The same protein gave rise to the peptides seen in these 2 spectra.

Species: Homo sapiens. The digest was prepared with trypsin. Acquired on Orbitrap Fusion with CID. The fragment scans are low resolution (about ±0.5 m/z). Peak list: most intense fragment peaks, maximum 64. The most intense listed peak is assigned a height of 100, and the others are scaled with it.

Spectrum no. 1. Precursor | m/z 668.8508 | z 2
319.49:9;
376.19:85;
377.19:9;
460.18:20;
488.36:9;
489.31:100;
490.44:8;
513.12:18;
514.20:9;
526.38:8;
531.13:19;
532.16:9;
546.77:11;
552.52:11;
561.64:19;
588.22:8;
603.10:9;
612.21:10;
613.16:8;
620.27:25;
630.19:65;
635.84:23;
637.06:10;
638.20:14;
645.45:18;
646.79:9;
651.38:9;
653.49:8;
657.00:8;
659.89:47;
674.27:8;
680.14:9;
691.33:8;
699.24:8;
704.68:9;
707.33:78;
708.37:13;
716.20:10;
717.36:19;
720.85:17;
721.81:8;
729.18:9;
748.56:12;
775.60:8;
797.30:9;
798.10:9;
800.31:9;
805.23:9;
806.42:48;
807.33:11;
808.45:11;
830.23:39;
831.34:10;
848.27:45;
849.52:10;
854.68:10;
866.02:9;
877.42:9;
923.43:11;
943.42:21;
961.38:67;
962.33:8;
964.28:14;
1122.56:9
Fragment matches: 376.19 -> y(1) +K[+229.1629]; 489.31 -> y(2) +L; 620.27 -> y(3) +M; 707.33 -> y(4) +S; 806.42 -> y(5) +V; 877.42 -> y(6) +A; 546.77 -> y(8) 2+ +QS; 460.18 -> b(4); 531.13 -> b(5) +A; 630.19 -> b(6) +V; 717.36 -> b(7) +S; 848.27 -> b(8) +M; 961.38 -> b(9) +L; 513.12 -> b(5)-H2O; 612.21 -> b(6)-H2O; 699.24 -> b(7)-H2O; 830.23 -> b(8)-H2O; 943.42 -> b(9)-H2O; 659.89 -> precursor-H2O 2+; 377.19 -> y(1) isotope; 490.44 -> y(2) isotope; 532.16 -> b(5) isotope; 708.37 -> y(4) isotope; 807.33 -> y(5) isotope; 831.34 -> b(8)-H2O isotope; 962.33 -> b(9) isotope
Proposed sequence: DEQSAVSMLK[+229.1629] (confidence 99%)

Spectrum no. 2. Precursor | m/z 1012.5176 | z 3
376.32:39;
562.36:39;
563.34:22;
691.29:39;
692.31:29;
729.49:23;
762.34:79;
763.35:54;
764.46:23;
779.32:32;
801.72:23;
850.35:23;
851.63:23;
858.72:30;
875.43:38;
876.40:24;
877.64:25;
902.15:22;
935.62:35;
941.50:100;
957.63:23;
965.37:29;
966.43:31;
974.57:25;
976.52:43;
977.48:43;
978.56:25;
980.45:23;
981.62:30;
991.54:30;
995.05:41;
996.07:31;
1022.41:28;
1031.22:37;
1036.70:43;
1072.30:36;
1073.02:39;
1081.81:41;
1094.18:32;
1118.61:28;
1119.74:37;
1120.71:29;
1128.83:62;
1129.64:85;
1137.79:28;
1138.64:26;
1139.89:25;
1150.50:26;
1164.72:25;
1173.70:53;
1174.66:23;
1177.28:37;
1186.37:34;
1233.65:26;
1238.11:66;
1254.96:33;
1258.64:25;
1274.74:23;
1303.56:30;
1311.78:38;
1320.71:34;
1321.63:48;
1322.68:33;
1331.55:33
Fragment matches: 376.32 -> y(1) +K[+229.1629]; 562.36 -> y(2) +W; 691.29 -> y(3) +E; 762.34 -> y(4) +A; 875.43 -> y(5) +I; 976.52 -> y(6) +T; 1118.61 -> y(8) +AA; 1233.65 -> y(9) +D; 801.72 -> y(13) 2+; 941.50 -> y(24) 3+; 779.32 -> b(7); 850.35 -> b(8) +A; 965.37 -> b(9) +D; 902.15 -> b(17) 2+; 995.05 -> b(19) 2+ +DA; 1137.79 -> b(22) 2+ +ATI; 729.49 -> y(11) 2+ or y(18) 3+; 858.72 -> y(14) 2+ or b(16) 2+; 1303.56 -> b(12)-NH3 or y(10)-NH3; 1320.71 -> y(10) or b(12); 876.40 -> y(5) isotope
Proposed sequence: VDTVNHLADELINSGHSDAATIAEWK[+229.1629] (confidence 99%)

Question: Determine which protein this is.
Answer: Spectrin beta chain, non-erythrocytic 1 (SPTBN1, Q01082).